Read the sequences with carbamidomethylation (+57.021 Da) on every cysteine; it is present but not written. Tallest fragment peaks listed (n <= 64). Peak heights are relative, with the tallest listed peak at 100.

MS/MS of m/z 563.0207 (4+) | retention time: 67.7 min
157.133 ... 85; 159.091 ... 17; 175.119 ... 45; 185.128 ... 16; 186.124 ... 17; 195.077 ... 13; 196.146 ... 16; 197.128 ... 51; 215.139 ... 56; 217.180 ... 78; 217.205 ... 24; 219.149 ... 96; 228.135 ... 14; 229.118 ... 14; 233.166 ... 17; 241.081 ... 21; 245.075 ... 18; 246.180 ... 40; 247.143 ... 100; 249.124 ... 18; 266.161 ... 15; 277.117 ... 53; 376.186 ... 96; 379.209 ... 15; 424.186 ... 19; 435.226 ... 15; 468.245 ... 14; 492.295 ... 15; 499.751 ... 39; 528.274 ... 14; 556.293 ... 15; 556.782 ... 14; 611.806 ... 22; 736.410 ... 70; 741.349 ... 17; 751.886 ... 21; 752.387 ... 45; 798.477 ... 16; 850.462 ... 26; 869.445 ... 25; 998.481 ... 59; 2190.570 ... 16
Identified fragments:
246.180	y2
869.445	y7
435.226	y7^2+
998.481	y8
499.751	y8^2+
556.293	y9^2+
247.143	b2
376.186	b3
736.410	y6-H2O
611.806	y10-H2O^2+
741.349	y12-NH3^2+
219.149	a2
229.118	internal LD
245.075	internal DE
249.124	internal FE-CO
266.161	internal HK
277.117	internal FE
424.186	internal FEF
ID: VFEFLDEEEIEDENHKVK 90%
PTMs: none | Calculated mass: 2248.0536 Da | Mass error: +0.1 ppm | Matched intensity: 52% | Source protein: ABC transporter ATP-binding protein (IGS65_003580, A0AAX1K4F0) | Species: Streptococcus mutans | Measured neutral mass: 2248.054 Da | Order not shown by the fragments: V1-F2, F4-E9, D12-K16, V17-K18

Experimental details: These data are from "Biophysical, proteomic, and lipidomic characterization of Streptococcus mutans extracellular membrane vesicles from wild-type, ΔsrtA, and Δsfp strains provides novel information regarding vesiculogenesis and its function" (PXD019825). Species: Streptococcus mutans serotype C. Sample conditions: material: cytoplasmic membrane; medium: Terleckyj defined medium; genotype: srtA deletion. The peptides come from proteins digested with trypsin. The instrument used was Q Exactive HF.